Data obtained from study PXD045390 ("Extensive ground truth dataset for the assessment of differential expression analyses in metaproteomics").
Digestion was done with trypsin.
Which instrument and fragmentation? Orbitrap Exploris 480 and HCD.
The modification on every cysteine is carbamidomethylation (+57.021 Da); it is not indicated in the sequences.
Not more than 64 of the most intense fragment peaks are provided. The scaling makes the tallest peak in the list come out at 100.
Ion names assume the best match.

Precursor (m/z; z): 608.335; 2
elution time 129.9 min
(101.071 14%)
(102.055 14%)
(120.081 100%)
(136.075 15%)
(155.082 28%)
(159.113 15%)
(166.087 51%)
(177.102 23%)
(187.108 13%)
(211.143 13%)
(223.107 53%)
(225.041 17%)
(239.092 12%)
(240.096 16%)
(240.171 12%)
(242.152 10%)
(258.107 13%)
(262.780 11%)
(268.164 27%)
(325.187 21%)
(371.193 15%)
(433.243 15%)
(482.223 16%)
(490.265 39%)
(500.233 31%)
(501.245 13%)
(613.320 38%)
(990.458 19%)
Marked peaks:
mz,ion
166.087,y1
223.107,y2
433.243,y4
490.265,y5
371.193,b3
500.233,b4
613.320,b5
482.223,b4-H2O
102.055,a1
155.082,internal GP
211.143,internal PL
240.096,internal QE-H2O
258.107,internal QE
268.164,internal IGP
325.187,internal GPLG
101.071,immonium Q
120.081,immonium F
Suggested sequence: EIQELIGPLGF
Reliability: fairly confident, 95%
Modifications: none
Share of listed intensity explained: 76%
Observed mass: 1214.655 Da